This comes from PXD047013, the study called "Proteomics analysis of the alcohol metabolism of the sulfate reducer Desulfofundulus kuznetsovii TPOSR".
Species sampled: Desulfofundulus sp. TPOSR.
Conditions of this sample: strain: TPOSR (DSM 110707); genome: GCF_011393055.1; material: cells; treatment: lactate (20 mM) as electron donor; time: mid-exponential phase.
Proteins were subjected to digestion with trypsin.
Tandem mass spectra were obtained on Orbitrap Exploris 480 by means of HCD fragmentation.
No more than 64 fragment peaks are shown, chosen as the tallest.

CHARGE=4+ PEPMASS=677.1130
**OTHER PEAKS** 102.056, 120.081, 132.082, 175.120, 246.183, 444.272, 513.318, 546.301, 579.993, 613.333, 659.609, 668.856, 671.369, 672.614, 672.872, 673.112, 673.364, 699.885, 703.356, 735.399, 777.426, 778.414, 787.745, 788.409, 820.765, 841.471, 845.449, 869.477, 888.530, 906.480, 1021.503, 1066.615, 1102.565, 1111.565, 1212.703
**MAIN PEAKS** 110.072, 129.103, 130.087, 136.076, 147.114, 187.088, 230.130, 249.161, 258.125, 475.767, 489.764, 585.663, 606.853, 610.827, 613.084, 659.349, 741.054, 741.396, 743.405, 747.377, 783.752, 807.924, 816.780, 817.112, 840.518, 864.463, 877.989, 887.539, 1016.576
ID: AWVKLNEHLESGEPVEGTVREVVK
How sure: secure, 99%
PTMs: none
Chemical formula: C120H193N33O38
Matched intensity: 58%
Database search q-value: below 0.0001
Neutral mass: 2704.423 Da
Order not fixed by the main ion series: A1-W2, N6-E7, P14-V15, G17-E21
Peak annotations: 102.056 = immonium E, 110.072 = immonium H, 129.103 = y1-H2O, 130.087 = y1-NH3, 147.114 = y1, 230.130 = a2, 246.183 = y2, 258.125 = b2, 444.272 = y8^2, 489.764 = b8^2, 546.301 = b9^2, 606.853 = y11^2, 610.827 = b10^2, 671.369 = y12^2, 672.614 = p-H2O^4, 672.872 = p-NH3^4, 699.885 = y13^2, 703.356 = y19^3, 741.054 = y20^3, 743.405 = y14^2, 747.377 = b13^2, 783.752 = y21^3, 787.745 = b21^3, 807.924 = y15^2, 816.780 = y22^3, 817.112 = y22^3+i, 820.765 = b22^3, 841.471 = b7, 845.449 = b15^2, 864.463 = y16^2, 887.539 = y8, 1016.576 = y9, 1102.565 = y20-NH3^2, 1212.703 = y11